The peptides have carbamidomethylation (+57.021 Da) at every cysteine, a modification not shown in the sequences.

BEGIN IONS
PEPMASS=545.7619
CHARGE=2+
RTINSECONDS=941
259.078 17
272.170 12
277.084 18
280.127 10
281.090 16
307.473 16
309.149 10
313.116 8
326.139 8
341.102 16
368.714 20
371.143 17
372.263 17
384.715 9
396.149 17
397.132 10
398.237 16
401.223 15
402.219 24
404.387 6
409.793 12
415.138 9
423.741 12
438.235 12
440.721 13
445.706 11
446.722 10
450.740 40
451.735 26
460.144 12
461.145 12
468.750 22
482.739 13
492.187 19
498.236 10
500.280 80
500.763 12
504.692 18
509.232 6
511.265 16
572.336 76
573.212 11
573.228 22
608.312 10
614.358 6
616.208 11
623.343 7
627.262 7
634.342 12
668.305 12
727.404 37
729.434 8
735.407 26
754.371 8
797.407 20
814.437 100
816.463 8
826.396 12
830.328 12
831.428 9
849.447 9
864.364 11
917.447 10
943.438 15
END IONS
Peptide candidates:
- EM[+15.9949]SNLVEPR (prob. 0.99)
Formula: C44H75N13O17S; Monoisotopic mass: 1089.5125 Da; Backbone bonds with an ion: 4 of 8; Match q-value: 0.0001; Source protein: Ribosomal RNA processing 1B (RRP1B, E1BKN1)
Peak assignments:
814.437 y7
500.280 y4
727.404 y6
573.228 b5-H2O
797.407 y7-NH3
277.084 b2
272.170 y2
460.144 b4-H2O

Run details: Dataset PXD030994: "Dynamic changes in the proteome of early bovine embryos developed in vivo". The biological source of the sample is Bos taurus. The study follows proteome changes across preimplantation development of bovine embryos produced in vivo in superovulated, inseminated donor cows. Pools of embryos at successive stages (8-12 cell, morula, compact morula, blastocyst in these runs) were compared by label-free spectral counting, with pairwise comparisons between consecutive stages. Sample details: strain: Holstein (donor dams); material: pooled embryos; setting: developed in vivo; time: blastocyst. Peptides were produced with trypsin as the protease. Instrument | timsTOF Pro.